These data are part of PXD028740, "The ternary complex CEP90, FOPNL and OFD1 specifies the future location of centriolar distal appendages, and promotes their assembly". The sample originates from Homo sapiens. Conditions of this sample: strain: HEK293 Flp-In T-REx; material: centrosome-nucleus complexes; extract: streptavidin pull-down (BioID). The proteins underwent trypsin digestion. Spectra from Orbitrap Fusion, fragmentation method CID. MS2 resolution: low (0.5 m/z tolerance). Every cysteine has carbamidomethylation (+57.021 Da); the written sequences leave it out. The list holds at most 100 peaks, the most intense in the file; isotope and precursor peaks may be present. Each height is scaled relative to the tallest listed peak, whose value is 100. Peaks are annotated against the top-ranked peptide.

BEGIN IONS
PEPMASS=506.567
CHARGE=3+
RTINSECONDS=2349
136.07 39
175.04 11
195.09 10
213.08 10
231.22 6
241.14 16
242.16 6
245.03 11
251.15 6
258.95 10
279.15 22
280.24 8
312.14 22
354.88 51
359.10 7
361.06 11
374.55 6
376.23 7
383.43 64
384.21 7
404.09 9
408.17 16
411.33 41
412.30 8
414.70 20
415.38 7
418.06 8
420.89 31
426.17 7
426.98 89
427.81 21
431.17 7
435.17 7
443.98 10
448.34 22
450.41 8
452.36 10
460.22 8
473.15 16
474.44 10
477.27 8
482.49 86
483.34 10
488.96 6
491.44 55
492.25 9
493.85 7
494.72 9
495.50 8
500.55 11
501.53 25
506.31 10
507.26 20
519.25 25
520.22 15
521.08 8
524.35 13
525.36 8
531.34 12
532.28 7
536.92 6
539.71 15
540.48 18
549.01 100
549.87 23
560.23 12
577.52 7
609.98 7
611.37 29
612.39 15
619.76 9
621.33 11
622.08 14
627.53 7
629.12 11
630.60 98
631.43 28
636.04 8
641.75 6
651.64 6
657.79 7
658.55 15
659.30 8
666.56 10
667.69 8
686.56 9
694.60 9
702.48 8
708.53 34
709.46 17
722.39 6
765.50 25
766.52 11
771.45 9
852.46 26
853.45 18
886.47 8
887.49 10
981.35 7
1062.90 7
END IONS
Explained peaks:
y7^2	426.98
b7^2	383.43
b10^2	549.01
b12^2	686.56
Best hit: GSEDFETRSSFQK, 40%
Precursor neutral mass: 1516.679 Da